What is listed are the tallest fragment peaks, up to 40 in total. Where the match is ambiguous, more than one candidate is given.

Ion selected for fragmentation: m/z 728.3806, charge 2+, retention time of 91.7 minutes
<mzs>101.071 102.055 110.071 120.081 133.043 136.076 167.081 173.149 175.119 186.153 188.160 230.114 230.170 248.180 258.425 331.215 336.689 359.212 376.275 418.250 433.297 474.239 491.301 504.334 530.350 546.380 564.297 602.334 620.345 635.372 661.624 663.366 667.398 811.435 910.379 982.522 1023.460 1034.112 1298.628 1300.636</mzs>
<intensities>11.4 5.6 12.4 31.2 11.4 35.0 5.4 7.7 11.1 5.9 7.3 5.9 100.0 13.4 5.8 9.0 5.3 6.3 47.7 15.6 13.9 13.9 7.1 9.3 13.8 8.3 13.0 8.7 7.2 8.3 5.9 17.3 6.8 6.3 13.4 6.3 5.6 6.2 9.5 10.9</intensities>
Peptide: (+229.16)-EDC(+57.02)FELGK(+229.16) (98%)
Elemental formula: C58[13C]8H104N12[15N]2O20S
Calculated mass: 1454.7481 Da
Precursor mass error: -1.0 ppm
Matched intensity: 50%
Bond coverage: 5 of 7
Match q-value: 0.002
Measured neutral mass: 1454.747 Da
Peptide ends: one end was not made by the enzyme
Residues whose order the peaks leave open: C3-E5
Assignments: 376.275 = y1, 433.297 = y2, 546.380 = y3, 982.522 = y6, 359.212 = b1, 474.239 = b2, 910.379 = b5, 1023.460 = b6, 331.215 = a1, 102.055 = imm E, 120.081 = imm F, 133.043 = imm C(cam), 230.170 = intact tag

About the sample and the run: The sample derives from Mus musculus. Sample conditions: material: primary lung fibroblasts; tmt channels: control, hypoosmotic, hyperosmotic, low temperature, high temperature (duplicates) mixed in one run. Enzyme used for proteolysis: trypsin. For these measurements the instrument was Q Exactive and fragmentation was done by HCD.